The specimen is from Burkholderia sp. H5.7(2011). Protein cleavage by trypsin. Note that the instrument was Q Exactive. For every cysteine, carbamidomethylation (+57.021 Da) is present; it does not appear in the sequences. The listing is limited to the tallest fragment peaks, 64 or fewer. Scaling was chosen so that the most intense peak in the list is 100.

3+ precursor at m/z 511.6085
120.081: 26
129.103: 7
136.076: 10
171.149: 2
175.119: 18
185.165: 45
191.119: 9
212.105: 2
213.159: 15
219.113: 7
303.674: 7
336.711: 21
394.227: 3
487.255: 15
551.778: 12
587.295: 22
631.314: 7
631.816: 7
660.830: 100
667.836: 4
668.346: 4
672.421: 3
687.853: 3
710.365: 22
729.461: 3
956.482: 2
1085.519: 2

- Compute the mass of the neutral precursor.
  By the relation M = (m/z − 1.00728) × 3, M is 1531.804 Da.

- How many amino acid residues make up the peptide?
  Residues: 13.

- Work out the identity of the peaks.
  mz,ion
175.119,y1 +R
672.421,y5
336.711,y5²⁺
394.227,y6²⁺ +D
487.255,y8²⁺ +GE
551.778,y9²⁺ +E
587.295,y10²⁺ +A
660.830,y11²⁺ +F
710.365,y12²⁺ +V
213.159,b2 +IV
956.482,y8-NH3
1085.519,y9-NH3
185.165,a2
191.119,FA-CO internal
219.113,FA internal
120.081,F immonium

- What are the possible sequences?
  IVFAEGEDERVLR (high, 99%)

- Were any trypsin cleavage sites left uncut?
  1 left uncut: after R10.

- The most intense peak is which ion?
  The peak at m/z 660.830 comes from y11²⁺, that is, the last 11 residues (FAEGEDERVLR), charge 2+.

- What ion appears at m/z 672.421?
  The ion y5 gives the peak at m/z 672.421; it corresponds to the last 5 residues (ERVLR), charge 1+.

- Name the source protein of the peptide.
  Malic enzyme (maeB_1, A0AAE8T5B2, Burkholderia cepacia), residues 444 to 456 (other genes whose proteins hold it: 15).